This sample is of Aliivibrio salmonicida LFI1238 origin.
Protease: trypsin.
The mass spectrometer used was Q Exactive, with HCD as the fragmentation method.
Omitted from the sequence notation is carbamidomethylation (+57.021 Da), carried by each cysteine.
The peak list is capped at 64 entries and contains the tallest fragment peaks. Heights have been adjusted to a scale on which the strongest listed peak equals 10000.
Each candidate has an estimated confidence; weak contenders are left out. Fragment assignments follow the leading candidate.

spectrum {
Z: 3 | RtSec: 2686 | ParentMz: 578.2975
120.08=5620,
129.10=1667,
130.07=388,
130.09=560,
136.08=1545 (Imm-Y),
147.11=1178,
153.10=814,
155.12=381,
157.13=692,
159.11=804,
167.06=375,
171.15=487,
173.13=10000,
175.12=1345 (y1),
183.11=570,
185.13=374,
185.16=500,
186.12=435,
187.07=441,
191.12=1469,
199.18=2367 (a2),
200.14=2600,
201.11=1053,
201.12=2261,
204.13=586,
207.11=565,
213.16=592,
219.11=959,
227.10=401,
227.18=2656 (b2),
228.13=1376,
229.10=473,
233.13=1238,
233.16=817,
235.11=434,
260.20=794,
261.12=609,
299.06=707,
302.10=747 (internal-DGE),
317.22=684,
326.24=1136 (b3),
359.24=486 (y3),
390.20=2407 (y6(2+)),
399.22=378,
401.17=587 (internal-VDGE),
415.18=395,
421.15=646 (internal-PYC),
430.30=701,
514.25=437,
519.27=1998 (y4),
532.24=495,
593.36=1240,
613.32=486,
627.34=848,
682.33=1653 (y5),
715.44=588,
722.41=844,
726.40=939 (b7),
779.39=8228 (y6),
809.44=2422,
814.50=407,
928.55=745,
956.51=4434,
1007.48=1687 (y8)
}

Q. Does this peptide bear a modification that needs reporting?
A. No, nothing to report.

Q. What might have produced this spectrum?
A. ILVVDGEPMPYCLAR (almost certain)
Probable co-eluting peptide: SIFSEYGLLK/2 at m/z 578.82, with y1 147.11, b2 201.12, y2 260.20, y4 430.30, y5 593.36, y6 722.41, y7 809.44, y8 956.51